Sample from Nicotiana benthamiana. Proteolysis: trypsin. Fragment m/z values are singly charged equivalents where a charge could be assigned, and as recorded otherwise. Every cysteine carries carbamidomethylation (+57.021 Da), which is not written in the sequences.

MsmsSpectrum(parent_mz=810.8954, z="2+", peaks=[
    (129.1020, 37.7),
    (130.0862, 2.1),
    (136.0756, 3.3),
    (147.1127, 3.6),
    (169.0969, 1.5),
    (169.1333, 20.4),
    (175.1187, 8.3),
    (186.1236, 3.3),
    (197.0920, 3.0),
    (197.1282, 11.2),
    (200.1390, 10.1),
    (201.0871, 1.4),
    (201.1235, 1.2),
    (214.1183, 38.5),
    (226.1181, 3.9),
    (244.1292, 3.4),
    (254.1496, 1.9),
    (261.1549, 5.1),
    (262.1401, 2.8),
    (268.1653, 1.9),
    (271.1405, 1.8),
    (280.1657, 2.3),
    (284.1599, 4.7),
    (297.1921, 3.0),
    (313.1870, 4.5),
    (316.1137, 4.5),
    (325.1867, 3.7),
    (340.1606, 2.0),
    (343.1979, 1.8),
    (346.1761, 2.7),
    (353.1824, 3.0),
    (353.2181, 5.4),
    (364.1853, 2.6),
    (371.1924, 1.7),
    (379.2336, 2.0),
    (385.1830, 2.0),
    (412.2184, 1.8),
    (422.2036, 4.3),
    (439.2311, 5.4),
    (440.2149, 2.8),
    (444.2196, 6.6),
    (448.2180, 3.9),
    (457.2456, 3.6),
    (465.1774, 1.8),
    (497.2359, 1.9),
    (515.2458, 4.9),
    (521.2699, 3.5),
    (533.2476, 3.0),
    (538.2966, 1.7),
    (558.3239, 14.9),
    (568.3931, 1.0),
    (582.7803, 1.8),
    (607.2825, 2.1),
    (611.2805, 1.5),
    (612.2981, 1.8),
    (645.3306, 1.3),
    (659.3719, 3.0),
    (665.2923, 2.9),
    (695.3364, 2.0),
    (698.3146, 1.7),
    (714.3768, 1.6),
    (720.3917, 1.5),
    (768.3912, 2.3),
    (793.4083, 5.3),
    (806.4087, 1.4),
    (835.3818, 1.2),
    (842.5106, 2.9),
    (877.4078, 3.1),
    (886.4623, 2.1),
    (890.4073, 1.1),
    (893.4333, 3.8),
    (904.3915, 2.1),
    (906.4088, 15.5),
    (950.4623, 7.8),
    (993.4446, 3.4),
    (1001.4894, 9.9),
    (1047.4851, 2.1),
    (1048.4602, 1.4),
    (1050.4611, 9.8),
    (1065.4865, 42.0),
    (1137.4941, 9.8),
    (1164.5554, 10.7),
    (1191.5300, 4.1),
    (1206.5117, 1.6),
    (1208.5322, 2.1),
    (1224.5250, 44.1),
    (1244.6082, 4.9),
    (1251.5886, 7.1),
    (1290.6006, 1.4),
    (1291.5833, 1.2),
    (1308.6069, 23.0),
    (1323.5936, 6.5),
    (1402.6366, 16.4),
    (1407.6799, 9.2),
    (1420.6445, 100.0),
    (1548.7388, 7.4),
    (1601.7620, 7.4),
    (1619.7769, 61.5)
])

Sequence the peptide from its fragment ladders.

Precursor m/z 810.8954 at 2+ works out to 1619.776 Da neutral mass.

Start at 19.018 (water plus a proton) and follow the y series from the C-terminus:
y1 147.1127: +128.0949 = K
y2 261.1549: +114.0422 = N
y? 558.3239: +297.1690 = a stretch of undetermined residues
y? 659.3719: +101.0480 = T
y? 806.4087: +147.0368 = M(+15.99)
y? 893.4333: +87.0246 = S
y? 950.4623: +57.0290 = G
y? 1065.4865: +115.0242 = a mass that would fit D
y? 1164.5554: +99.0689 = V
y? 1251.5886: +87.0332 = S
y? 1308.6069: +57.0183 = G
y? 1407.6799: +99.0730 = V
From: last y ion; to: whole peptide (MH+); difference: 213.10 = maybe G + R, or N + V; order not shown

Series: b; read from: N-terminus; start: a proton (1.007):
b2 214.1183: +213.1110 = maybe G + R, or N + V; order not shown
b3 313.1870: +99.0687 = V

Together the steps give [213.1110]VGSV[115.0242]GSM[+15.9949]T[297.1690]NK, with each open stretch written as its mass.

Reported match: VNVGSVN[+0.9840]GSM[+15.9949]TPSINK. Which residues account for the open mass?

- VN: calculated 213.111, observed 213.1110
- N[+0.9840]: calculated 115.027, observed 115.0242
- PSI: calculated 297.169, observed 297.1690
The whole peptide comes to 1619.782 Da, against 1619.776 measured.

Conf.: 99%
Assigned peaks: 147.11 -> y1, 261.15 -> y2, 558.32 -> y5, 659.37 -> y6, 806.41 -> y7, 893.43 -> y8, 950.46 -> y9, 1065.49 -> y10, 533.25 -> y10²⁺, 1164.56 -> y11, 582.78 -> y11²⁺, 1251.59 -> y12, 1308.61 -> y13, 1407.68 -> y14, 214.12 -> b2, 313.19 -> b3, 129.10 -> y1-H2O, 130.09 -> y1-NH3, 244.13 -> y2-NH3, 886.46 -> y9-CH4SO, 1001.49 -> y10-CH4SO, 1047.49 -> y10-H2O, 1048.46 -> y10-NH3, 1244.61 -> y13-CH4SO, 1290.60 -> y13-H2O, 1291.58 -> y13-NH3, 695.34 -> y14-H2O²⁺, 197.09 -> b2-NH3, 353.18 -> b4-NH3, 439.23 -> b5-H2O, 440.21 -> b5-NH3, 538.30 -> b6-H2O, 186.12 -> a2, 271.14 -> int. NVG, 343.20 -> int. VGSV, 412.22 -> int. PSIN